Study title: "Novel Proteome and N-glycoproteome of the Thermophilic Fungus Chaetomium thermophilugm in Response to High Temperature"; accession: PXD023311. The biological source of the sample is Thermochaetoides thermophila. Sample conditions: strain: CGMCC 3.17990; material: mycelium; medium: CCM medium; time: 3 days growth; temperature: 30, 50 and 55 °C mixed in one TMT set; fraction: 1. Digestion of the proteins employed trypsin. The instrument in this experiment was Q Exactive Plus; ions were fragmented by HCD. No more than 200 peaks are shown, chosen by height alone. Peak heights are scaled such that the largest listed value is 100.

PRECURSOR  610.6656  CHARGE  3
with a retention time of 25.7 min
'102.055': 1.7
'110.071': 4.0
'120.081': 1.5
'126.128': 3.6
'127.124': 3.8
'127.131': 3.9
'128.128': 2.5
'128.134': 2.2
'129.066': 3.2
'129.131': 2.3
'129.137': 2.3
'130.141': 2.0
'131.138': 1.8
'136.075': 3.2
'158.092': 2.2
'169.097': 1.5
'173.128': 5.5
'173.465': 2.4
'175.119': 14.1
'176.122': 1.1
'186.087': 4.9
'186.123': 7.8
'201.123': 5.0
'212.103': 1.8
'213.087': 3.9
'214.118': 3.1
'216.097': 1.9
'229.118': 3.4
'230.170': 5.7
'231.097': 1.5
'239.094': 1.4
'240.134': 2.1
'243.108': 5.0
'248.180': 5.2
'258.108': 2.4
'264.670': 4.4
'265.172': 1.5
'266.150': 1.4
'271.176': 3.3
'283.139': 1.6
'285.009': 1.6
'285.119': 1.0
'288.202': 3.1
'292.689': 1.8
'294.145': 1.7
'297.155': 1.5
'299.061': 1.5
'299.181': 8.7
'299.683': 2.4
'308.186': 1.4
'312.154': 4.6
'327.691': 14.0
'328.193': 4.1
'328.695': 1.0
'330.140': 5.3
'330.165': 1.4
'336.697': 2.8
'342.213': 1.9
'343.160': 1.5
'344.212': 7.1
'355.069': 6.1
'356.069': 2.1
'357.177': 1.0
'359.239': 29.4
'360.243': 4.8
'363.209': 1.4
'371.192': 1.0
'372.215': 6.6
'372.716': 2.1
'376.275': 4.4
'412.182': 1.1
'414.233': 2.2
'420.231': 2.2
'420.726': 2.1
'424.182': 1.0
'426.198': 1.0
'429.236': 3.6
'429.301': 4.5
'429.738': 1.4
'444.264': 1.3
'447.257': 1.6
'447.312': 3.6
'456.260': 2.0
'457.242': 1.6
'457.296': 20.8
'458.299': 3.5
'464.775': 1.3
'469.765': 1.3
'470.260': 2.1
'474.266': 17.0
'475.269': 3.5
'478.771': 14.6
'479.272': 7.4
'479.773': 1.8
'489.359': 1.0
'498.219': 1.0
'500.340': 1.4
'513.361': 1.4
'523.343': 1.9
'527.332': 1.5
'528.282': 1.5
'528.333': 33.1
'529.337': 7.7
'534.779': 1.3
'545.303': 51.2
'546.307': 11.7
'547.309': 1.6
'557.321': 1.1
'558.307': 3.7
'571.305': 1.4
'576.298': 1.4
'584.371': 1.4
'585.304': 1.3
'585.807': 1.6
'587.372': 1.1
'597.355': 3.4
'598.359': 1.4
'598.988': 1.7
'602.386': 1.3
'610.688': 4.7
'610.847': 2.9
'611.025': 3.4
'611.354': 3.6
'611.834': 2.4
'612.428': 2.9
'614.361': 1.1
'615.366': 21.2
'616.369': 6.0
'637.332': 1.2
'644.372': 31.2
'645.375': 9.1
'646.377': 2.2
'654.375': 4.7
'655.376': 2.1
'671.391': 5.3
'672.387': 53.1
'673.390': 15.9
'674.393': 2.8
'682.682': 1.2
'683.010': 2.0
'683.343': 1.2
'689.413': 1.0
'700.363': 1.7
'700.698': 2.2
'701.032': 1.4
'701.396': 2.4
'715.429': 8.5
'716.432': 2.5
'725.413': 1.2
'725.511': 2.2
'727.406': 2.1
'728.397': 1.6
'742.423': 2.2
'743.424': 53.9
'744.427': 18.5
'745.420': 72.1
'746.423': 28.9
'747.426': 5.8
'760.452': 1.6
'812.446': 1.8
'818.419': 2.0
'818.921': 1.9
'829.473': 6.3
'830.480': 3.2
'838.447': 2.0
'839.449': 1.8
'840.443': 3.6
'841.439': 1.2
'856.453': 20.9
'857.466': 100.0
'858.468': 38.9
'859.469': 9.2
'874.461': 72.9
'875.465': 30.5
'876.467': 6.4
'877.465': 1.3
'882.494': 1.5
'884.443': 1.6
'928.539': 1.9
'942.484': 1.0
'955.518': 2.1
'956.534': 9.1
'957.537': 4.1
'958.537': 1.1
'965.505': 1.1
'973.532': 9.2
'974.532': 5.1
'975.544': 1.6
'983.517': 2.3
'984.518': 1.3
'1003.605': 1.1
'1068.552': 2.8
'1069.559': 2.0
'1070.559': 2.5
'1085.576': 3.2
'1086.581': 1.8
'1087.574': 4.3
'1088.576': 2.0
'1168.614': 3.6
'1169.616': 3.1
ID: (+229.16)-NIASGANVETVADALR
Est. probability: 99%
Lower-ranked matches: none
PTMs: a TMT 6/10/11-plex tag on the N-terminus | Precursor mass error: -5.2 ppm | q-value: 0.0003 | Protein match: Nucleoporin NUP170 (NUP170, G0S7B6) | Residues: 826-841 | Taxon: Chaetomium thermophilum | Observed mass: 1828.975 Da
Annotation: b_7 (857.466), y_8 (874.461), y_7 (745.420), b_6 (743.424), b_5 (672.387), y_5 (545.303), b_7 M+1 (858.468), b_3 (528.333), y_6 (644.372), y_8 M+1 (875.465), y_3 (359.239), y_7 M+1 (746.423), b_4 (615.366), y_8-H2O (856.453), b_2 (457.296), b_6 M+1 (744.427), y_4 (474.266), b_5 M+1 (673.390), y_1 (175.119), y_5 M+1 (546.307), y_9 (973.532), b_7 M+2 (859.469), y_6 M+1 (645.375), b_8 (956.534), a_6 (715.429), int. NV-CO (186.123), b_3 M+1 (529.337), b_1 (344.212), y_8 M+2 (876.467), a_7 (829.473), b_4 M+1 (616.369), y_7 M+2 (747.426), cleaved tag (230.170), int. TV-CO (173.128), int. SGAN (330.140), y_9 M+1 (974.532), int. GAN (243.108), int. TV (201.123), int. AN (186.087), y_3 M+1 (360.243), b_5-H2O (654.375), int. VET-H2O (312.154), a_2 (429.301), y_10 (1087.574), b_8 M+1 (957.537), reporter ion (127.131), int. ET-H2O (213.087), reporter ion (127.124), int. VETV (429.236), b_10-H2O (1168.614), reporter ion (126.128), b_7-NH3 (840.443), b_2 M+1 (458.299), y_4 M+1 (475.269), b_4-H2O (597.355), int. VE (229.118), y_2-NH3 (271.176), a_7 M+1 (830.480), b_9 (1085.576), int. GA (129.066), int. NV (214.118), y_2 (288.202), b_10-H2O M+1 (1169.616), b_5 M+2 (674.393), b_9-NH3 (1068.552), a_6 M+1 (716.432), reporter ion (128.128), b_9-NH3 M+2 (1070.559), int. ADA (258.108), reporter ion (129.137), reporter ion (129.131), y_1-NH3 (158.092), y_6 M+2 (646.377), reporter ion (128.134), y_7-H2O (727.406), b_5-H2O M+1 (655.376), y_9-H2O (955.518), y_4-H2O (456.260), reporter ion (130.141), b_9-NH3 M+1 (1069.559), y_10 M+1 (1088.576), y_3-NH3 (342.213), a_8 (928.539), int. ASG (216.097), b_9 M+1 (1086.581), reporter ion (131.138), imm E (102.055), y_9 M+2 (975.544), y_7-NH3 (728.397), y_4-NH3 (457.242), y_5 M+2 (547.309), y_5-NH3 (528.282), int. ET (231.097), int. NVE (343.160), a_3 (500.340), int. VET (330.165), b_4-H2O M+1 (598.359), y_8 M+3 (877.465), b_6-H2O (725.413), b_7-NH3 M+1 (841.439), y_1 M+1 (176.122), b_8 M+2 (958.537), a_4 (587.372), int. VADA (357.177), int. ADAL (371.192)